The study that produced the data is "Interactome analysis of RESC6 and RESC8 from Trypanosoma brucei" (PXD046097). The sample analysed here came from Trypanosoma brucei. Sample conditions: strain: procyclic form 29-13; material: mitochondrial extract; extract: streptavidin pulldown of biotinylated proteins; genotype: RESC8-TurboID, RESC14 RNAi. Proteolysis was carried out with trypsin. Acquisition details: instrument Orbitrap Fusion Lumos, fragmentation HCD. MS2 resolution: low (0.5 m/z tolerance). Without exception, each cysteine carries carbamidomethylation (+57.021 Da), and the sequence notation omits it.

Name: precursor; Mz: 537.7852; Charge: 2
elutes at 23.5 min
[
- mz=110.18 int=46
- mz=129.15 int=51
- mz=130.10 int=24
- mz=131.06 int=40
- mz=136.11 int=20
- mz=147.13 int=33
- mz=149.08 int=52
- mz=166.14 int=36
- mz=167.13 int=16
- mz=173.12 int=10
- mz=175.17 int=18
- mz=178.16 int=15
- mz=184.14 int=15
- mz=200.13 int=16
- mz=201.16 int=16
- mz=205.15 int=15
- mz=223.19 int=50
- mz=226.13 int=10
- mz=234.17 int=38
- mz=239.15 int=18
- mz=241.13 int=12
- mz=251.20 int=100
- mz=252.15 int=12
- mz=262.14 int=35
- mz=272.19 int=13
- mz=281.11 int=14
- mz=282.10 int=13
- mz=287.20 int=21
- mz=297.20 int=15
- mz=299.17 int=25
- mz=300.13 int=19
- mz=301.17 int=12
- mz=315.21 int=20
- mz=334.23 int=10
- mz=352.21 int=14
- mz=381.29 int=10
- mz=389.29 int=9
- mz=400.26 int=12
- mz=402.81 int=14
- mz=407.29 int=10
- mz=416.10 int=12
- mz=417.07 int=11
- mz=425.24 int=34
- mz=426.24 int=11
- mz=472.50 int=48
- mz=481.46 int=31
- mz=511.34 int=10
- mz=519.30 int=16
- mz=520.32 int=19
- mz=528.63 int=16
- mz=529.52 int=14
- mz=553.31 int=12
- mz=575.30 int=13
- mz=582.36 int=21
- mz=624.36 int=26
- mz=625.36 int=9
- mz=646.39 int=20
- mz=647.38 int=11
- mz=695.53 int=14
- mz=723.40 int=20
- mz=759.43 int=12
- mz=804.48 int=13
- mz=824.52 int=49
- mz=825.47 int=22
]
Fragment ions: 110.18: H immonium; 129.15: y1-H2O; 136.11: Y immonium; 147.13: y1; 223.19: a2; 251.20: b2; 262.14: y2; 334.23: b3-H2O; 352.21: b3; 425.24: y3; 426.24: y3 iso1; 481.46: y8^2+; 553.31: y4; 624.36: y5; 625.36: y5 iso1; 723.40: y6; 824.52: y7; 825.47: y7 iso1
ID: LHTVAQYDK (confidence 0.99)
Modified residues: none | Molecular formula: C48H75N13O15 | Monoisotopic mass: 1073.5506 Da | Precursor mass error: +4.9 ppm | Intensity explained: 41% | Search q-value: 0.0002 | Source protein: Multidrug resistance protein A (Tb08.26N11.730, Q581W6) | Residues: 1518-1526 | Protein's organism: Trypanosoma brucei